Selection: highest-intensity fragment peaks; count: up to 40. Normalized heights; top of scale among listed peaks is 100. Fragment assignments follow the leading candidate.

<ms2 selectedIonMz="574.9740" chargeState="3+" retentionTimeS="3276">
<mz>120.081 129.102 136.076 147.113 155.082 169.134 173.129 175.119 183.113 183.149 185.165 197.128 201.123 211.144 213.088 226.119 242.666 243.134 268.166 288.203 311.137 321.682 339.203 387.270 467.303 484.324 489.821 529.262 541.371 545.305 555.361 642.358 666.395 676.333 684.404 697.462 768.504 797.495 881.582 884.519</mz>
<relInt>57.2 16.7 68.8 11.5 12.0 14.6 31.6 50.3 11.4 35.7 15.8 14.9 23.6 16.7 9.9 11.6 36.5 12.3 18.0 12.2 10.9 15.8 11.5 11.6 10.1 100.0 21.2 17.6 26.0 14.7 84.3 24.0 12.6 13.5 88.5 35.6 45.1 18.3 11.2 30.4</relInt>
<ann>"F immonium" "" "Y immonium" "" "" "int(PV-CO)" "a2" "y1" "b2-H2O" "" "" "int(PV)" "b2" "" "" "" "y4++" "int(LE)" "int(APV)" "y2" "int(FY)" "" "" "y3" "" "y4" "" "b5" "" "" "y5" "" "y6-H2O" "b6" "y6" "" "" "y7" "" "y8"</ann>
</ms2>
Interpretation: VTEQAFYSLEAPVLR
Match probability: 99%
Modified residues: none
Elemental formula: C79H123N19O24
Theoretical neutral mass: 1721.8988 Da
Mass error: +0.8 ppm
Explained intensity: 68%
From protein: Pyruvate dehydrogenase E1 component, beta subunit (FRAAL0070, Q0RUI7)
Residues: 309-323
Taxon: Frankia alni
Order not fixed by the main ion series: V1-T2, E3-A5

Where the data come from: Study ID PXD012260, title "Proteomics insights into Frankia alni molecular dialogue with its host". This one is from Frankia alni ACN14a. The sample: strain: ACN14a. Proteins were digested with trypsin. Instrument used: Q Exactive.